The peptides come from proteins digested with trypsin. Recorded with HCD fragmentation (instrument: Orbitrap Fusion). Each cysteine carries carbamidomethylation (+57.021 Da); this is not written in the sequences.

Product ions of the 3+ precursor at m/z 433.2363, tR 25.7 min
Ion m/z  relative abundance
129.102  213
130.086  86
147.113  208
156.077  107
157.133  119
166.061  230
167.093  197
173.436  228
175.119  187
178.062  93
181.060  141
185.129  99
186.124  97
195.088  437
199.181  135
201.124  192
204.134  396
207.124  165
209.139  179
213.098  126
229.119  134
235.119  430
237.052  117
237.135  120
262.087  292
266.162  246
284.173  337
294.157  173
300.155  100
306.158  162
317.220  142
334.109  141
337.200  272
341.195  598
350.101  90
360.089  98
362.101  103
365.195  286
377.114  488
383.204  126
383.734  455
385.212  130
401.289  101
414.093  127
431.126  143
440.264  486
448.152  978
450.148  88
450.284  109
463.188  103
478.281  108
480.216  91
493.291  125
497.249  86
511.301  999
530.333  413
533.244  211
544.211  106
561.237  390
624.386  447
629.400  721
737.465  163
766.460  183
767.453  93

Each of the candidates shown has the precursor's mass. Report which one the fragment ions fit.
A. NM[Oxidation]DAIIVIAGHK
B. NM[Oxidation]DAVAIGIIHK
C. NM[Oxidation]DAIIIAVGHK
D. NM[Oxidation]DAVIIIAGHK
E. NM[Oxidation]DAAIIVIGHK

NM[Oxidation]DAIIIAVGHK, candidate C.

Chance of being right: 0.99
Marked peaks: 129.102: y(1)-H2O, 130.086: y(1)-NH3, 147.113: y(1), 262.087: b(2), 266.162: y(2)-H2O, 284.173: y(2), 294.157: int(VGH), 300.155: int(DAI), 334.109: int(M[Oxidation]DA), 341.195: y(3), 360.089: b(3)-NH3, 365.195: int(AVGH), 377.114: b(3), 431.126: b(4)-NH3, 440.264: y(4), 448.152: b(4), 511.301: y(5), 533.244: a(5), 544.211: b(5)-NH3, 561.237: b(5), 624.386: y(6), 737.465: y(7)